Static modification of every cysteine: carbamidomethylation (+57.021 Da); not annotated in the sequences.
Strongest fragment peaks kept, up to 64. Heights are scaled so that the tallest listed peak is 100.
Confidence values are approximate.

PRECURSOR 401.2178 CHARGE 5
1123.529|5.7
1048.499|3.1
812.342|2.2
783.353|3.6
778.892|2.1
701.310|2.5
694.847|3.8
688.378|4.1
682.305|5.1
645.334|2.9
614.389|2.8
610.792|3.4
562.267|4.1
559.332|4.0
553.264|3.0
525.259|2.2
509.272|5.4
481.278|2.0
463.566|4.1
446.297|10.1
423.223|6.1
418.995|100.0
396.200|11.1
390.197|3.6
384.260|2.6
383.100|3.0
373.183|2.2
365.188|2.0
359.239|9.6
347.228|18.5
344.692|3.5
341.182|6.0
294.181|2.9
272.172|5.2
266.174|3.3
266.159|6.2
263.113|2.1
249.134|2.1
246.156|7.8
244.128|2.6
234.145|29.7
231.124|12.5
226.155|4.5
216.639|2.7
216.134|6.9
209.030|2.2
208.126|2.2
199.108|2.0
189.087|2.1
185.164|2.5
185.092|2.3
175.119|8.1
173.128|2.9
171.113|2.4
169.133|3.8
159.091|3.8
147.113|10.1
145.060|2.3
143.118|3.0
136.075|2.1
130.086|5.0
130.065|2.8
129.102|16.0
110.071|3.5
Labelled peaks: 147.113 (y1), 234.145 (y2), 347.228 (y3), 446.297 (y4), 614.389 (y6), 266.159 (b2), 559.332 (b5), 688.378 (b6), 344.692 (b6++), 1048.499 (b10), 694.847 (b13++), 463.566 (b13+++), 778.892 (b15++), 129.102 (y1-H2O), 130.086 (y1-NH3), 216.134 (y2-H2O), 249.134 (b2-NH3), 294.181 (int(PPV)), 341.182 (int(PKD)), 423.223 (int(PPVE)), 509.272 (int(PKDPA)), 110.071 (H immonium)
Rank 1: KHPPVESGDTPKDPAVISK (prob. 99%)
Monoisotopic mass: 2001.0531 Da | Cleavages seen: 9 of 18 | Neutral mass: 2001.053 Da

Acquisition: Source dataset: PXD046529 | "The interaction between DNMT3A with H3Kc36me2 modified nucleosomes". Derived from Homo sapiens. Conditions of this sample: material: recombinant DNMT3A1 (1-427) in complex with H3Kc36me2 nucleosomes; treatment: EDC/sulfo-NHS cross-linking; extract: gel bands above DNMT3A1 1-427, tryptic digest. For digestion, trypsin was used. Source instrument: Orbitrap Fusion Lumos.